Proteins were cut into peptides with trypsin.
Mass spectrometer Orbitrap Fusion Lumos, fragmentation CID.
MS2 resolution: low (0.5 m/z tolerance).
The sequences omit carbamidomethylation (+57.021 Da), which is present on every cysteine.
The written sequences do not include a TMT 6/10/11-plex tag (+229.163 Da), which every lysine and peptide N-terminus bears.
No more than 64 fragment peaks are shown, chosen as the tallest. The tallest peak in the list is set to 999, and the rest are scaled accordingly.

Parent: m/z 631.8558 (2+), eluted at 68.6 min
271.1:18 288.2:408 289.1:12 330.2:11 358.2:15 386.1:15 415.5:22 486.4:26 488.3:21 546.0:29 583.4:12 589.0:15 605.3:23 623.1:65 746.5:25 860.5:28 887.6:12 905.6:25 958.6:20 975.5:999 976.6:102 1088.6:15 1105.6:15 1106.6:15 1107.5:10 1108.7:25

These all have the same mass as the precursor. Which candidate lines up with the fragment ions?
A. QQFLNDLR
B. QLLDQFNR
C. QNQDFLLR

A fits best. Looking at matched b and y ions, we get 8 for A, 4 for B and 5 for C.

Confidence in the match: 99%
Ions assigned: 288.2 y2 | 486.4 b2 | 605.3 a3 | 623.1 prec-H2O++ | 746.5 b4 | 860.5 b5 | 905.6 y7 | 975.5 b6 | 976.6 b6 iso1